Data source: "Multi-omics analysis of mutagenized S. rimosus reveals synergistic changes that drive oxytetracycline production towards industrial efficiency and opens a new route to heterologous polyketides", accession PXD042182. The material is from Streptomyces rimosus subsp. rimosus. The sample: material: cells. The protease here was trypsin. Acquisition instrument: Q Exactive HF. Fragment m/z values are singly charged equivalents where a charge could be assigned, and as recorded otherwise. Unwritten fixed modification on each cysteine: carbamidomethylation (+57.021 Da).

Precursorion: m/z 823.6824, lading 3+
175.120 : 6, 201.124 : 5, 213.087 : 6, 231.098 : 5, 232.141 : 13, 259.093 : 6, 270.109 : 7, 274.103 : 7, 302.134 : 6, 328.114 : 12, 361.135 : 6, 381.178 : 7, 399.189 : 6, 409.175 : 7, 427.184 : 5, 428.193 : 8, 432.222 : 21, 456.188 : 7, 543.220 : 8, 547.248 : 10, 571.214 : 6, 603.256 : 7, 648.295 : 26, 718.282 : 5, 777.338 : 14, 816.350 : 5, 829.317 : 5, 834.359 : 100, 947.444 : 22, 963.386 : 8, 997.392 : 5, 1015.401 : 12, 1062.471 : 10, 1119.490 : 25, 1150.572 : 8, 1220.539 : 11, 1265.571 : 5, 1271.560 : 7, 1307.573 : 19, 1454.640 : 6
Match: EESVDPDGWFSTGDIGETDAEGR, probability 99%
Modified residues: none; Molecular formula: C103H149N27O44; Monoisotopic mass: 2468.0252 Da; Explained intensity: 86%; Measured neutral mass: 2468.025 Da
Fragment assignments: 175.120 (y1) | 213.087 (int DP) | 231.098 (a2) | 232.141 (y2) | 259.093 (b2) | 270.109 (int PDG) | 274.103 (int TGD) | 302.134 (int SVD) | 328.114 (b3-H2O) | 361.135 (int STGD) | 399.189 (int SVDP) | 409.175 (y8-NH3 2+) | 427.184 (b4-H2O) | 432.222 (y4) | 456.188 (int PDGW) | 547.248 (y5) | 603.256 (int PDGWF) | 648.295 (y6) | 777.338 (y7) | 816.350 (y8-H2O) | 829.317 (b8) | 834.359 (y8) | 947.444 (y9) | 997.392 (b9-H2O) | 1015.401 (b9) | 1062.471 (y10) | 1119.490 (y11) | 1220.539 (y12) | 1307.573 (y13) | 1454.640 (y14)